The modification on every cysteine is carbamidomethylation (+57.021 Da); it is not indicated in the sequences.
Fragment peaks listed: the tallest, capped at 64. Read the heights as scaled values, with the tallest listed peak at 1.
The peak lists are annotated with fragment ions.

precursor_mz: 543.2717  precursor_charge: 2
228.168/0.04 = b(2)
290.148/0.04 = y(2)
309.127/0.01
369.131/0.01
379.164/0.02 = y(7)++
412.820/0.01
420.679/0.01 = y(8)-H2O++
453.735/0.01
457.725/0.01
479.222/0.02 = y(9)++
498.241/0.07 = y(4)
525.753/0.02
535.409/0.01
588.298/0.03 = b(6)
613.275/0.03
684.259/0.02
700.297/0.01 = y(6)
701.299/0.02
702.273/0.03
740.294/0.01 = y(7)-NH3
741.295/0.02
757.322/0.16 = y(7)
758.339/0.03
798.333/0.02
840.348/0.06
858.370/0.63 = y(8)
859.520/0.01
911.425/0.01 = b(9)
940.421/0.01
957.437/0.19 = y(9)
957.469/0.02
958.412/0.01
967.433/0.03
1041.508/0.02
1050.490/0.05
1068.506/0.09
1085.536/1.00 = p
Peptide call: KVTGSDAHDR [very strong, 99%]
Formula: C43H72N16O17
Theoretical neutral mass: 1084.5261 Da

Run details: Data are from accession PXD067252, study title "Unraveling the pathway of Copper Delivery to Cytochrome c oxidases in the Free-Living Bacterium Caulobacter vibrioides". Organism: Caulobacter vibrioides NA1000. Conditions of this sample: strain: NA1000; material: whole cells. Digestion enzyme: trypsin. Acquisition instrument: timsTOF Pro.